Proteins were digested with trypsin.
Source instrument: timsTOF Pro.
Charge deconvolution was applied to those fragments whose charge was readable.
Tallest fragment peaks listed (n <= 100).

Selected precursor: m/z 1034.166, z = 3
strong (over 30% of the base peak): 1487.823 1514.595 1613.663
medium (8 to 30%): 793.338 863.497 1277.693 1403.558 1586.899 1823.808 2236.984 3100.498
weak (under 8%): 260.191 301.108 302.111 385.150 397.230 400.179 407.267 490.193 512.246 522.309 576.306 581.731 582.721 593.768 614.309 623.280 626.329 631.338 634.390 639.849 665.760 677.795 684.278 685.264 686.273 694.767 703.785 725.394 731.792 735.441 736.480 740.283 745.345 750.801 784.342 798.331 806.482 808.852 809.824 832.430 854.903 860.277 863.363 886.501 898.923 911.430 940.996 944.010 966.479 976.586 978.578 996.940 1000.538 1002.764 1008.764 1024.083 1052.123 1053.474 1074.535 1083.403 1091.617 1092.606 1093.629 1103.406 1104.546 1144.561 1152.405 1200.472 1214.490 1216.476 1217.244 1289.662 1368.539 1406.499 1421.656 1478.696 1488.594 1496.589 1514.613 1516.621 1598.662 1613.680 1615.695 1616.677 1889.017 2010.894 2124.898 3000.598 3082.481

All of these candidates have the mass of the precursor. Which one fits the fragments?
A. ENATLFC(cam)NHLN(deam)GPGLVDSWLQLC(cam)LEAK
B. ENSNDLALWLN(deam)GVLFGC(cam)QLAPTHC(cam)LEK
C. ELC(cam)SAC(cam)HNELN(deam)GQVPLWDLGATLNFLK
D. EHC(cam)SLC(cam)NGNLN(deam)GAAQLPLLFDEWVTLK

ELC(cam)SAC(cam)HNELN(deam)GQVPLWDLGATLNFLK, option C.

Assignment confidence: 0.95
Labelled peaks: {"y3": 407.267, "y5": 634.390, "y6": 735.441, "y7": 806.482, "y8": 863.497, "y9": 976.586, "y10": 1091.617, "y11": 1277.693, "y13": 1487.823, "y14": 1586.899, "y16^2": 886.501, "y17^2": 944.010, "y18^2": 1000.538, "b4": 490.193, "b10": 1214.490, "b13": 1514.595, "b14": 1613.663, "b16": 1823.808, "b18": 2124.898, "b3-H2O": 385.150, "b9-H2O": 1083.403, "b12-H2O": 1368.539, "b12-NH3^2": 685.264, "b13-H2O": 1496.589, "b14-H2O^2": 798.331, "b17-NH3^2": 996.940, "parent": 3100.498, "internal-WD": 302.111}